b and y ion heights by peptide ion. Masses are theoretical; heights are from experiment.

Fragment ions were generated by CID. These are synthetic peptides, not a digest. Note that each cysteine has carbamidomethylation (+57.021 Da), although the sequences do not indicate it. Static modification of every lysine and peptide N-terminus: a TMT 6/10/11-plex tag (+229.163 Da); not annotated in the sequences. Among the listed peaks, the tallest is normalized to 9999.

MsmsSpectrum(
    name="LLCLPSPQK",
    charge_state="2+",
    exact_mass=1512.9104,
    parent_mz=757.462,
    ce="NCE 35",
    ions=[(785.47, 9999, "y5"), (729.45, 5698, "b4"), (616.37, 4899, "b3"), (601.39, 3601, "y3"), (1058.59, 2300, "y7"), (898.56, 1899, "y6"), (1171.67, 1899, "y8"), (343.25, 1700, "b1"), (456.34, 1600, "b2"), (913.54, 1400, "b6"), (376.28, 1300, "y1"), (688.42, 900, "y4"), (1138.65, 600, "b8"), (504.33, 200, "y2"), (826.51, 200, "b5"), (449.78, 100, "y6²⁺")]
)

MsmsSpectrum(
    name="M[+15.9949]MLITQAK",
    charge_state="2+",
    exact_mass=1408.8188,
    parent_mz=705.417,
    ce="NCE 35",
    ions=[(676.42, 9999, "y4"), (789.50, 4614, "y5"), (376.28, 3845, "y1"), (447.31, 3845, "y2"), (575.37, 3076, "y3"), (621.33, 3076, "b3"), (734.41, 3076, "b4"), (902.59, 3076, "y6"), (1034.56, 2307, "b7"), (377.21, 1538, "b1"), (835.46, 1538, "b5"), (963.52, 1538, "b6"), (1033.63, 1538, "y7"), (508.25, 769, "b2")]
)

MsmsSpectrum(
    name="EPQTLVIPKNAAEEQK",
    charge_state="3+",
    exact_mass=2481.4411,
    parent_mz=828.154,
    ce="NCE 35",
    ions=[(1062.63, 9999, "y15²⁺"), (736.93, 6699, "y9²⁺"), (793.47, 3100, "y10²⁺"), (359.21, 2700, "b1"), (897.52, 2700, "b6"), (1010.61, 2600, "b7"), (1472.85, 2500, "y9"), (798.46, 1600, "b5"), (925.54, 1400, "b13²⁺"), (990.06, 1400, "b14²⁺"), (950.07, 1200, "y13²⁺"), (899.55, 1100, "y12²⁺"), (504.33, 1000, "y2"), (633.38, 1000, "y3"), (843.00, 1000, "y11²⁺"), (1054.09, 1000, "b15²⁺"), (685.37, 800, "b4"), (1018.54, 800, "y7"), (762.42, 700, "y4"), (789.98, 700, "b10²⁺"), (861.02, 700, "b12²⁺"), (376.28, 600, "y1"), (904.49, 600, "y6"), (732.96, 500, "b9²⁺"), (833.46, 500, "y5"), (584.32, 400, "b3"), (1585.93, 400, "y10"), (688.40, 200, "y8²⁺"), (1014.10, 200, "y14²⁺"), (456.27, 100, "b2"), (1375.79, 100, "y8")]
)

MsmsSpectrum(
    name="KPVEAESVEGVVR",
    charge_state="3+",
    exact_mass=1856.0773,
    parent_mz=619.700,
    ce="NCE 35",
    ions=[(742.92, 9999, "b10²⁺"), (714.41, 8998, "b9²⁺"), (456.80, 8798, "b4²⁺"), (556.84, 7201, "b6²⁺"), (792.46, 6801, "b11²⁺"), (430.28, 5800, "y4"), (600.36, 5698, "b7²⁺"), (587.43, 4499, "b1"), (294.22, 4399, "b1²⁺"), (280.16, 4299, "y5²⁺"), (745.42, 3501, "y7"), (492.32, 3100, "b5²⁺"), (945.50, 2900, "y9"), (1270.66, 2900, "y12"), (559.32, 2800, "y5"), (649.89, 2600, "b8²⁺"), (392.28, 2400, "b3²⁺"), (841.99, 1500, "b12²⁺"), (635.84, 1400, "y12²⁺"), (1074.54, 1400, "y10"), (658.39, 1100, "y6"), (874.46, 1100, "y8"), (783.55, 600, "b3"), (342.74, 500, "b2²⁺"), (175.12, 200, "y1"), (274.19, 200, "y2"), (912.59, 200, "b4"), (1112.67, 200, "b6"), (329.70, 100, "y6²⁺"), (373.26, 100, "y3"), (1173.61, 100, "y11")]
)

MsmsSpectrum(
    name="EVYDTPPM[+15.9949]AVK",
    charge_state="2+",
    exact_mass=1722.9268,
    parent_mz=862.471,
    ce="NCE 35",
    ions=[(736.37, 9999, "b4"), (988.57, 5000, "y7"), (837.42, 4582, "b5"), (887.52, 2917, "y6"), (376.28, 1250, "y1"), (458.28, 1250, "b2"), (1348.67, 1250, "b10"), (359.21, 833, "b1"), (621.34, 833, "b3"), (1103.60, 833, "y8"), (1266.66, 833, "y9"), (790.47, 417, "y5"), (1365.73, 417, "y10")]
)

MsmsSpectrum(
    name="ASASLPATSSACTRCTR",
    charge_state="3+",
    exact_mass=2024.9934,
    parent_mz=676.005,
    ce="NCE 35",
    ions=[(659.39, 9999, "b5"), (863.40, 6459, "y16²⁺"), (546.31, 3691, "b4"), (926.45, 3537, "b16²⁺"), (827.48, 1999, "b7"), (684.31, 1846, "y12²⁺"), (819.89, 1538, "y15²⁺"), (795.91, 1384, "b14²⁺"), (301.21, 1077, "b1"), (459.28, 1077, "b3"), (740.85, 1077, "y13²⁺"), (784.37, 1077, "y14²⁺"), (600.27, 923, "y10²⁺"), (635.78, 923, "y11²⁺"), (388.24, 769, "b2"), (436.20, 769, "y3"), (875.92, 615, "b15²⁺"), (928.53, 615, "b8"), (276.17, 461, "y2"), (506.23, 461, "y8²⁺"), (549.74, 461, "y9²⁺"), (592.30, 461, "y4"), (853.38, 461, "y6"), (347.18, 308, "y5²⁺"), (462.71, 308, "y7²⁺"), (693.35, 308, "y5"), (1102.59, 308, "b10"), (296.65, 154, "y4²⁺"), (427.19, 154, "y6²⁺"), (756.45, 154, "b6"), (924.41, 154, "y7"), (1011.45, 154, "y8"), (1015.56, 154, "b9"), (1173.63, 154, "b11")]
)

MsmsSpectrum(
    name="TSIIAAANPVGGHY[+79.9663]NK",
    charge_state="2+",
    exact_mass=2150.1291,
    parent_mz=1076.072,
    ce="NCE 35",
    ions=[(1180.57, 9999, "y8"), (971.57, 9701, "b8"), (857.53, 7499, "b7"), (984.45, 7001, "y6"), (786.49, 5497, "b6"), (715.46, 4299, "b5"), (644.42, 4199, "b4"), (1294.61, 3401, "y9"), (1365.65, 2900, "y10"), (1167.69, 2800, "b10"), (531.33, 2400, "b3"), (1507.73, 2300, "y12"), (1436.69, 2199, "y11"), (927.43, 2099, "y5"), (1083.52, 1800, "y7"), (733.35, 1500, "y3"), (870.41, 1400, "y4"), (1418.80, 1400, "b13"), (1620.81, 1400, "y13"), (376.28, 1300, "y1"), (1224.71, 1200, "b11"), (1775.87, 1100, "b15"), (418.25, 800, "b2"), (1281.74, 800, "b12"), (910.97, 700, "y15²⁺"), (490.32, 600, "y2"), (1661.82, 600, "b14"), (831.42, 500, "b14²⁺"), (331.22, 400, "b1"), (718.85, 400, "y11²⁺"), (888.44, 400, "b15²⁺"), (1733.89, 400, "y14"), (754.37, 300, "y12²⁺"), (810.91, 300, "y13²⁺"), (867.45, 300, "y14²⁺"), (1068.63, 300, "b9"), (683.33, 200, "y10²⁺"), (709.90, 200, "b13²⁺"), (647.81, 100, "y9²⁺"), (1820.93, 100, "y15")]
)